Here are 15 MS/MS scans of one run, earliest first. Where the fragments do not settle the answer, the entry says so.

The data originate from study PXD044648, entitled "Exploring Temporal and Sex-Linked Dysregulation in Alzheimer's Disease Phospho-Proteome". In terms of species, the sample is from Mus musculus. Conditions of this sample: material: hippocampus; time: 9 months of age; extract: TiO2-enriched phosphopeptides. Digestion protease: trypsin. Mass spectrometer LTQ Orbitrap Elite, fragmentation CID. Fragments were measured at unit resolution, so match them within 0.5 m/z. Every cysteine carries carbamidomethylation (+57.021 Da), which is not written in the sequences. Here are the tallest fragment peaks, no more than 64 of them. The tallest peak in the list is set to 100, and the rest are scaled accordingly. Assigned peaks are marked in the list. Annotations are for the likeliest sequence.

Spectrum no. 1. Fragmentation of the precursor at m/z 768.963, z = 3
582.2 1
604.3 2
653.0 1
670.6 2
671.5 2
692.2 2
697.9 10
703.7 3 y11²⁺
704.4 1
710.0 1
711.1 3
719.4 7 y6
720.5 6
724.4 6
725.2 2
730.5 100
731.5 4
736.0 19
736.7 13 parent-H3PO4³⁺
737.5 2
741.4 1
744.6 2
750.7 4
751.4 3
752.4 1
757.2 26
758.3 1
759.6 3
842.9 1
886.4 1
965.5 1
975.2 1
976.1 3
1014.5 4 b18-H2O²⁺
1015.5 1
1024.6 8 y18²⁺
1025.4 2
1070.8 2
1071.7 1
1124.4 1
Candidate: EKPNSGGTKS[Phospho]DS[Phospho]AS[Phospho]DSQEIK - 15% or EKPNS[Phospho]GGTKS[Phospho]DSAS[Phospho]DSQEIK - 15% or EKPNS[Phospho]GGTKSDS[Phospho]AS[Phospho]DSQEIK - 10% or EKPNS[Phospho]GGT[Phospho]KSDSAS[Phospho]DSQEIK - 10%
Neutral mass: 2303.867 Da

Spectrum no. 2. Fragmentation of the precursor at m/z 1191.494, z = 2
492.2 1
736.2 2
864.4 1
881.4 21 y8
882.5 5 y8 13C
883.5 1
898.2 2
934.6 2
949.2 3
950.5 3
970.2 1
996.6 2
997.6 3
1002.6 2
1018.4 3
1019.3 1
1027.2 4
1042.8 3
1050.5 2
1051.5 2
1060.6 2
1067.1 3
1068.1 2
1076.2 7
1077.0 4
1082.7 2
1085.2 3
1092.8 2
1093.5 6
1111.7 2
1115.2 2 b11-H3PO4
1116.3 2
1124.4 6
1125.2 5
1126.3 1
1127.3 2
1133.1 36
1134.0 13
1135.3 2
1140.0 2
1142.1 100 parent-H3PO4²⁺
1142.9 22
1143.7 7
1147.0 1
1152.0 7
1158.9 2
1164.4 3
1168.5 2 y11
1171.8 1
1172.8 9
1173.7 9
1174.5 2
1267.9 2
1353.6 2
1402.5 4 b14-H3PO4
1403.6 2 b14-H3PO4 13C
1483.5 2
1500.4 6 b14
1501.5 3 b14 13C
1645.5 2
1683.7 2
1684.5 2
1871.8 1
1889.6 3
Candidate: AESES[Phospho]DGQAEETADPQSLHSGR at M+1 - 20% or AES[Phospho]ESDGQAEETADPQSLHSGR at M+1 - 20% or AESES[Phospho]DGQ[Deamidated]AEETADPQSLHSGR - 15%
Neutral mass: 2380.973 Da (M+1 peak)

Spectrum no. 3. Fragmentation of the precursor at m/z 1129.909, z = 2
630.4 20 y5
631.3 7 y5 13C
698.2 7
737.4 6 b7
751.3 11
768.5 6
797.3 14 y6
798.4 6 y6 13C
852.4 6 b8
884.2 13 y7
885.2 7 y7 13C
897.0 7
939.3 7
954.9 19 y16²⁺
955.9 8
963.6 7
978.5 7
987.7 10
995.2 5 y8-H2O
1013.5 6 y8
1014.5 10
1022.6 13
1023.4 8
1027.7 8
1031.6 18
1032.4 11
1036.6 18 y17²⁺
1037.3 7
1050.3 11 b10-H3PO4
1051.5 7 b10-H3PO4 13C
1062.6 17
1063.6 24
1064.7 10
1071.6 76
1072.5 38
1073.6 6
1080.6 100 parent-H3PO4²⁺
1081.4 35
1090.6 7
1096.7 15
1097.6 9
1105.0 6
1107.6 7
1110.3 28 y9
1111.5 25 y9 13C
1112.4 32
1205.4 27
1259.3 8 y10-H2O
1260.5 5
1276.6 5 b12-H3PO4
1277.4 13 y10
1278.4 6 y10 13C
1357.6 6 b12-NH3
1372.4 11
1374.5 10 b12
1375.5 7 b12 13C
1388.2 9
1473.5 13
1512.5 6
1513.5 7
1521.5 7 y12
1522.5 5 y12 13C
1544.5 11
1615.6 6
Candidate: SVYSGQDDES[Phospho]PESS[Phospho]PEEQK at M+1 - 95%
Calculated monoisotopic mass: 2256.7985 Da | Matched intensity: 41% | Protein: Ankyrin-2 (Ank2, Q8C8R3) | Organism: Mus musculus | Neutral mass: 2257.803 Da (M+1 peak)

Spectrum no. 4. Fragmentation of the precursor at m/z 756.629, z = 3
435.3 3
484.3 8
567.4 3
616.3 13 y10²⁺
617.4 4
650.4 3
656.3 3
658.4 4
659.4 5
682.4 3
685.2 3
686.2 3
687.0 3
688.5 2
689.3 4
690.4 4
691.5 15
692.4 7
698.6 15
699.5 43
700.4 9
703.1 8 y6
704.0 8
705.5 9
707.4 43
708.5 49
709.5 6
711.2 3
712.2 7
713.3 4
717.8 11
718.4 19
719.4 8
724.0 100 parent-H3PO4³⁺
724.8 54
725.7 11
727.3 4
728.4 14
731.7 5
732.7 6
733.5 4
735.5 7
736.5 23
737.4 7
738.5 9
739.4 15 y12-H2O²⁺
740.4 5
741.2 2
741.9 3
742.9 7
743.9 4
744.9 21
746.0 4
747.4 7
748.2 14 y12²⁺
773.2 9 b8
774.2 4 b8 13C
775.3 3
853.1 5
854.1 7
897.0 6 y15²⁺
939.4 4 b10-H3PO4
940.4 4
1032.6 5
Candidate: M[Oxidation]GPSSSPIPS[Phospho]PS[Phospho]PS[Phospho]PTDSKR - 30% or M[Oxidation]GPSSS[Phospho]PIPSPS[Phospho]PS[Phospho]PTDSKR - 20% or M[Oxidation]GPSSSPIPS[Phospho]PS[Phospho]PSPTDS[Phospho]KR - 15% or M[Oxidation]GPSSS[Phospho]PIPSPS[Phospho]PSPTDS[Phospho]KR - 10%
Neutral mass: 2266.865 Da

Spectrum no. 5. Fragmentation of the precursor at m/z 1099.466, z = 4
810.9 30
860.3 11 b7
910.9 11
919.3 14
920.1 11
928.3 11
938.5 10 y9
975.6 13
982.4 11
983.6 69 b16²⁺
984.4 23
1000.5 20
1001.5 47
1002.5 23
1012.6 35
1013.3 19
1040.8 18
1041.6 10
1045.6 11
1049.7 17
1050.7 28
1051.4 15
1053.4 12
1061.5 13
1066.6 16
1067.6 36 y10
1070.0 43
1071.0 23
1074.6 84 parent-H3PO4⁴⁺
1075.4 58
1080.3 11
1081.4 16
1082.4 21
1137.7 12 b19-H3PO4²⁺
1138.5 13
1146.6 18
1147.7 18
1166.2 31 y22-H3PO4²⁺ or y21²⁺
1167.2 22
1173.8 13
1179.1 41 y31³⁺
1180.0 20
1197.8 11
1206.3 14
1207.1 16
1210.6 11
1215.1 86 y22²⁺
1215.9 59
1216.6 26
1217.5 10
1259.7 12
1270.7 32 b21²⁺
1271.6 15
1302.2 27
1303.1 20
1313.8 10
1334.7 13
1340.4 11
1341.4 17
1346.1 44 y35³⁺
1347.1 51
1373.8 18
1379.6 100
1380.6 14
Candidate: MQVDQEEPHTEEQQQQPQT[Phospho]PAENKAESEEMETSQAGSK at M+1 - 15% or MQVDQEEPHTEEQQQQPQTPAENKAESEEMETS[Phospho]QAGSK at M+1 - 15% or MQVDQEEPHTEEQQQQPQTPAENKAESEEMETSQAGS[Phospho]K at M+1 - 15% or MQVDQEEPHTEEQQQQPQTPAENKAES[Phospho]EEMETSQAGSK at M+1 - 5%
Neutral mass: 4393.835 Da (M+1 peak)

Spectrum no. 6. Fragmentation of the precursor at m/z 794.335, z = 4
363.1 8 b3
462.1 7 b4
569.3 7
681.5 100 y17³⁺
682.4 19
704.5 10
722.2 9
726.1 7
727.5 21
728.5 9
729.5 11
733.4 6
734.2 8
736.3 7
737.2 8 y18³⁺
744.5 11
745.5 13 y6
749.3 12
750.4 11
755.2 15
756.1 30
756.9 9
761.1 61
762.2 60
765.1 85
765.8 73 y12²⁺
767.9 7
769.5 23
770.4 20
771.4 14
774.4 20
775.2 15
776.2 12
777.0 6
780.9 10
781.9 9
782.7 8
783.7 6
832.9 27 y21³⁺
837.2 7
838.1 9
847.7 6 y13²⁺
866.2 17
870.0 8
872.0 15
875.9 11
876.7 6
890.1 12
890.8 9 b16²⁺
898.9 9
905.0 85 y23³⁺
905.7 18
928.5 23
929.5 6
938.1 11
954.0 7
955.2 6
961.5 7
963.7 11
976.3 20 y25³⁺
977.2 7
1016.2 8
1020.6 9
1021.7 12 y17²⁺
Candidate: CSDVSELSSS[Phospho]PPGPYHQEPYMSKPEER at M+1 - 25% or CSDVS[Phospho]ELSSSPPGPYHQEPYMSKPEER at M+1 - 15% or CSDVSELS[Phospho]SSPPGPYHQEPYMSKPEER at M+1 - 10% or CSDVSELSS[Phospho]SPPGPYHQEPYMSKPEER at M+1 - 5%
Neutral mass: 3173.311 Da (M+1 peak)

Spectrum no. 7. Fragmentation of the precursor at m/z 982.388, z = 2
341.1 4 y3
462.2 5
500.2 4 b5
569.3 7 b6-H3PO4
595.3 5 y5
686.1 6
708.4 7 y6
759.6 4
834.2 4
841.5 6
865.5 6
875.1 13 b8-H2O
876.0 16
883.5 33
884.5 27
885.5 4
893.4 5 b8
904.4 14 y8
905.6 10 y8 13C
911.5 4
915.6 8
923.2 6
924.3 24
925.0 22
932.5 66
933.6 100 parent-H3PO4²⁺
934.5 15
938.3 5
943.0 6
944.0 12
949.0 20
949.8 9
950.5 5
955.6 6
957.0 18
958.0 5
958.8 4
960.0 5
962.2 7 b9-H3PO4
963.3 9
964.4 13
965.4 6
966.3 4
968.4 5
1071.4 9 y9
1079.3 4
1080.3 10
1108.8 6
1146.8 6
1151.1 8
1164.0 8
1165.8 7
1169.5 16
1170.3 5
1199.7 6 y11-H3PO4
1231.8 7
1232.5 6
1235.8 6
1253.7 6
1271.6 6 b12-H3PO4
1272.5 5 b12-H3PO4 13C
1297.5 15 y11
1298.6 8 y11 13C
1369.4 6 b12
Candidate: SPSDLS[Phospho]PES[Phospho]PVLSS[Phospho]PPK - 60% or S[Phospho]PSDLSPES[Phospho]PVLSS[Phospho]PPK - 15% or SPSDLS[Phospho]PES[Phospho]PVLS[Phospho]SPPK - 10% or SPS[Phospho]DLSPES[Phospho]PVLSS[Phospho]PPK - 5%
Neutral mass: 1962.761 Da

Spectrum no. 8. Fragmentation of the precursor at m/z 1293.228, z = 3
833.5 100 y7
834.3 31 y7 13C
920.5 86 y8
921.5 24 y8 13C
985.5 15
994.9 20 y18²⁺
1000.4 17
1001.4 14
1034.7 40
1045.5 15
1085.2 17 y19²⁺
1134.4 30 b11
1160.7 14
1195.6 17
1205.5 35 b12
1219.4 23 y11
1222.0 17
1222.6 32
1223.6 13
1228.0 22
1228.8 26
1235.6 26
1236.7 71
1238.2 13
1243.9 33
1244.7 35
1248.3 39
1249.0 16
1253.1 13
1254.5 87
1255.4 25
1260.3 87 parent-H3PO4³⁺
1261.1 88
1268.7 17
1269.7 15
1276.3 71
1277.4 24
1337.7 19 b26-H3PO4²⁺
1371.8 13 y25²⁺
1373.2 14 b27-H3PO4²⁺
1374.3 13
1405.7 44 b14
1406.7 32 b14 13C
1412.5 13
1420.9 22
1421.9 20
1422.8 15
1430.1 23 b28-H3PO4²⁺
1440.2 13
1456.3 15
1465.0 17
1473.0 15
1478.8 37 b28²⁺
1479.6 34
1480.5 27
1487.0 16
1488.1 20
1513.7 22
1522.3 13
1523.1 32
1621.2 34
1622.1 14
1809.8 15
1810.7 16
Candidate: APSPEPPTEEVAAETNST[Phospho]PDDLEAQDALSPETTEEK at M+2 - 45% or APSPEPPTEEVAAETNS[Phospho]TPDDLEAQDALSPETTEEK at M+2 - 20% or APSPEPPTEEVAAETNST[Phospho]PDDLEAQ[Deamidated]DALSPETTEEK at M+1 - 10% or APSPEPPTEEVAAETN[Deamidated]ST[Phospho]PDDLEAQDALSPETTEEK at M+1 - 10%
Protein: NCK-interacting protein with SH3 domain (Nckipsd, Q9ESJ4) | Organism: Mus musculus | Neutral mass: 3876.662 Da (M+2 peak)

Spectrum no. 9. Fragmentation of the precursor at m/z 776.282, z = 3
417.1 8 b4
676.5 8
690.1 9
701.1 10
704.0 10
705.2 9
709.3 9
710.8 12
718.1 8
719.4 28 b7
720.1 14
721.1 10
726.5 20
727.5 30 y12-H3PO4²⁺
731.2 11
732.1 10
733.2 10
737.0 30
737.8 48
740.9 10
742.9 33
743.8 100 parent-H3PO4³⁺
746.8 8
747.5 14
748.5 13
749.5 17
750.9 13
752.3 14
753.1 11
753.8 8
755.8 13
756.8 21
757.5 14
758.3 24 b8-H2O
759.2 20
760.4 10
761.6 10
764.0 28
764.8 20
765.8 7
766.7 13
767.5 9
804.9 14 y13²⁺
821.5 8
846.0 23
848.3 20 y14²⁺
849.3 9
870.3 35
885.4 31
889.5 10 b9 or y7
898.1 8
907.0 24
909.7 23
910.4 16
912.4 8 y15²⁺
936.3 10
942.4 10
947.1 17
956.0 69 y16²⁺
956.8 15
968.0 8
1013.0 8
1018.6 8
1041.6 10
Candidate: GDMISQSGLS[Phospho]NS[Phospho]TESLDS[Phospho]MK - 15% or GDMISQSGLS[Phospho]NSTES[Phospho]LDS[Phospho]MK - 15% or GDMISQSGLS[Phospho]NS[Phospho]TES[Phospho]LDSMK - 10% or GDMISQSGLSNS[Phospho]TES[Phospho]LDS[Phospho]MK - 10%
Neutral mass: 2325.824 Da

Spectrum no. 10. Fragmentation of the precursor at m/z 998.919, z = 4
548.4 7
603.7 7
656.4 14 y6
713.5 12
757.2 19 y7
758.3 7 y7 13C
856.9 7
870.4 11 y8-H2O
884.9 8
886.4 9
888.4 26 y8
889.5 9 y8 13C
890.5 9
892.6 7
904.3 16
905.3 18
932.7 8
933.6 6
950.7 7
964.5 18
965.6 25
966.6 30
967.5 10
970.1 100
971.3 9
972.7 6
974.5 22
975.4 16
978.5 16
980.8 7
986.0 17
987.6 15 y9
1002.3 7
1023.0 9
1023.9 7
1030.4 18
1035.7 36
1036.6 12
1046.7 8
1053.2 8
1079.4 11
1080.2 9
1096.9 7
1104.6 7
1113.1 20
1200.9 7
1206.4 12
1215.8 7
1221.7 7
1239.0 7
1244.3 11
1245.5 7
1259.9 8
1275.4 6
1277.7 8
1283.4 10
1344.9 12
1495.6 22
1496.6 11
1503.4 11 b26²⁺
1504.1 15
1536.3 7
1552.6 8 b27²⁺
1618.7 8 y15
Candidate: IDEPNTPYHNM[Oxidation]IGDDEDAY[Phospho]SDSEGNEVMTPDILAK at M+1 - 20% or IDEPNT[Phospho]PYHNMIGDDEDAYSDSEGNEVM[Oxidation]TPDILAK at M+1 - 15% or IDEPNTPYHNMIGDDEDAYS[Phospho]DSEGNEVM[Oxidation]TPDILAK at M+1 - 5% or IDEPNTPYHNMIGDDEDAYSDS[Phospho]EGNEVM[Oxidation]TPDILAK at M+1 - 5%
Neutral mass: 3991.647 Da (M+1 peak)

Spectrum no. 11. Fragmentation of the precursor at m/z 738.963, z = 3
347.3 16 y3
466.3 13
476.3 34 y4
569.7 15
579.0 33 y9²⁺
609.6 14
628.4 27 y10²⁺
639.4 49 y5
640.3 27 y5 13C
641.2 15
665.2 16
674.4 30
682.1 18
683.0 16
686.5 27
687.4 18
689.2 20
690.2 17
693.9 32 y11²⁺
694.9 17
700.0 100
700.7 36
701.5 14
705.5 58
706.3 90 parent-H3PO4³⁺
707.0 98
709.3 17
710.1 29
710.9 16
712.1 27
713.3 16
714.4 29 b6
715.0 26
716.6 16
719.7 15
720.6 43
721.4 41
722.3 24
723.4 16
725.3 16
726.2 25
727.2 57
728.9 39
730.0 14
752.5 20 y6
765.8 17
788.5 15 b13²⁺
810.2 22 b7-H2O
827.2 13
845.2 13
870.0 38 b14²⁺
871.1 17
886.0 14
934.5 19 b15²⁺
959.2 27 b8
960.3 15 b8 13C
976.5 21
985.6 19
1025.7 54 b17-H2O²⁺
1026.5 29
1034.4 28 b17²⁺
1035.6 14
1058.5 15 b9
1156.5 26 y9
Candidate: DSSS[Phospho]QENMVEDCLYETVK at M+1 - 35% or DSS[Phospho]SQENMVEDCLYETVK at M+1 - 30% or DS[Phospho]SSQENMVEDCLYETVK at M+1 - 25%
Protein: Phosphoprotein associated with glycosphingolipid-enriched microdomains 1 (Pag1, Q3U1F9) | Organism: Mus musculus | Neutral mass: 2213.867 Da (M+1 peak)

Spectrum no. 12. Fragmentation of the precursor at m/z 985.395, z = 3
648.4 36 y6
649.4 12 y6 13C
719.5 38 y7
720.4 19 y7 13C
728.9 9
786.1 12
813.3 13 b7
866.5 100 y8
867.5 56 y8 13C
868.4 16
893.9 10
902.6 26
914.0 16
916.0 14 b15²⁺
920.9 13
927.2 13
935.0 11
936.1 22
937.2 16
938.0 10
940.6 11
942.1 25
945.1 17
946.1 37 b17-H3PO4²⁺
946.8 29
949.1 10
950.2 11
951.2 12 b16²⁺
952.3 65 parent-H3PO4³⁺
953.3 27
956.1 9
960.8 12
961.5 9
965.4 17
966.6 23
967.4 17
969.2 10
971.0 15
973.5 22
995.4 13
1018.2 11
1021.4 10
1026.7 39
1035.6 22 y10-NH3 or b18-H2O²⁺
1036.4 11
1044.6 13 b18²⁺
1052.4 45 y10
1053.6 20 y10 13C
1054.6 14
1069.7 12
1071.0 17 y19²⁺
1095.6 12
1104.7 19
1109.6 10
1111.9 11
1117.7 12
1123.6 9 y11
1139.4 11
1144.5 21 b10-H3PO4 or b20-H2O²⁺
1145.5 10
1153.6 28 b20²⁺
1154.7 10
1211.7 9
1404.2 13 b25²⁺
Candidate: SEDDS[Phospho]AKFDS[Phospho]NEEDTASVFAPSFGLK at M+1 - 55% or S[Phospho]EDDSAKFDS[Phospho]NEEDTASVFAPSFGLK at M+1 - 25% or S[Phospho]EDDS[Phospho]AKFDSNEEDTASVFAPSFGLK at M+1 - 5%
Protein: DNA topoisomerase 2-beta (Top2b, Q64511) | Organism: Mus musculus | Neutral mass: 2953.163 Da (M+1 peak)

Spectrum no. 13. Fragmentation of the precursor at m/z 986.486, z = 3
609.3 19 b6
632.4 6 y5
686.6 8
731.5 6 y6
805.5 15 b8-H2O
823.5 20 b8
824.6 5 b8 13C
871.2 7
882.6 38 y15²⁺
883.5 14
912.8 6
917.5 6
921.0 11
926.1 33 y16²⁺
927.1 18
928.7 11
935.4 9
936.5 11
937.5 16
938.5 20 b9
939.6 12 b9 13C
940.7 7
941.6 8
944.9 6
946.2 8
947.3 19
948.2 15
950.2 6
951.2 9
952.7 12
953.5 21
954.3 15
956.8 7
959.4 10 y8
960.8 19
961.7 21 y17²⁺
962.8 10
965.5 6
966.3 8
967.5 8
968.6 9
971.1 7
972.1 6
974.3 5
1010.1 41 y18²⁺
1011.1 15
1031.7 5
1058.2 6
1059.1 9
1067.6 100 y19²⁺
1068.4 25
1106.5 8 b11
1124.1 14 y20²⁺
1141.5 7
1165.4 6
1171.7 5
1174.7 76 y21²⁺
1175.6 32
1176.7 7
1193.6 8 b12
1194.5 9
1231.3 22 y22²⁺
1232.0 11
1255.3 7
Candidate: ADLPVITIDPASPQS[Phospho]PESVDLVNEELK at M+1 - 95%
Calculated monoisotopic mass: 2955.4366 Da | Matched intensity: 50% | Protein: Sodium/hydrogen exchanger 1 (Slc9a1, Q61165) | Organism: Mus musculus | Neutral mass: 2956.436 Da (M+1 peak)

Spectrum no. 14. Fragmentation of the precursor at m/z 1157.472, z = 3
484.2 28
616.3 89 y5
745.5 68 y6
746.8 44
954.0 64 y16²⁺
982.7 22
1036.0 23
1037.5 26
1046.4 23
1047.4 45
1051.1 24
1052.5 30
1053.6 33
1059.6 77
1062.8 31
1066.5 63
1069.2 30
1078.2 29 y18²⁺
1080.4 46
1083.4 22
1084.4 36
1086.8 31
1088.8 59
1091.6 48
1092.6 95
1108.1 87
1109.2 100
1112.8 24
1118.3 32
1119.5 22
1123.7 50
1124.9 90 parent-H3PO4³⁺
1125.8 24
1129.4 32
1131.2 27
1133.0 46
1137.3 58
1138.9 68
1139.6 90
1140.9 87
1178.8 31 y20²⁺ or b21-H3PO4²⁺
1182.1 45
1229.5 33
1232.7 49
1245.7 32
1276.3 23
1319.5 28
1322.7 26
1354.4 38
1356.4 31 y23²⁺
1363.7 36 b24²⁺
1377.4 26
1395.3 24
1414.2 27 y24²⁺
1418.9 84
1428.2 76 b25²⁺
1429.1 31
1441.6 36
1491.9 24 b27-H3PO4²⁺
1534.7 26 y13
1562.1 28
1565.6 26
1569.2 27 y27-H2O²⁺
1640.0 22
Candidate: DTVN[Deamidated]NVDT[Phospho]SSSDFTMLQEMEEASLEPENEK - 30% or DTVNN[Deamidated]VDT[Phospho]SSSDFTMLQEMEEASLEPENEK - 30%
Neutral mass: 3469.394 Da

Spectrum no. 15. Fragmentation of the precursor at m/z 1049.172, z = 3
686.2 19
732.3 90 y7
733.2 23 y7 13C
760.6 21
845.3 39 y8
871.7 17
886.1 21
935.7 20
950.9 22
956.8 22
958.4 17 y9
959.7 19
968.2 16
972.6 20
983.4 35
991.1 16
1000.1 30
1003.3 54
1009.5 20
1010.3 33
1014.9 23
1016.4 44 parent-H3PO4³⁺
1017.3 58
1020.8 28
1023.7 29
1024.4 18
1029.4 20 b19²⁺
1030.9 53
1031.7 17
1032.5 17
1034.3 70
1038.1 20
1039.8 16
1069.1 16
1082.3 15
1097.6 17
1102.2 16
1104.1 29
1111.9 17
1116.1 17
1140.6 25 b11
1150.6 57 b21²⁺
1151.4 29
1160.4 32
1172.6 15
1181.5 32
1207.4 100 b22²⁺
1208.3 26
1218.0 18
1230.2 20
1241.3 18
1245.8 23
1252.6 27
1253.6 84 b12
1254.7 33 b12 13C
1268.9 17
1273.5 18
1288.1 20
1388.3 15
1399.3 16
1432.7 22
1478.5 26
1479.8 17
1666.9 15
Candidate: APLPPPLPEEVIPQPDS[Phospho]SLEILPEDEDGA at M+1 - 45% or APLPPPLPEEVIPQPDSS[Phospho]LEILPEDEDGA at M+1 - 40%
Protein: TBC1 domain family member 17 (Tbc1d17, Q8BYH7) | Organism: Mus musculus | Neutral mass: 3144.494 Da (M+1 peak)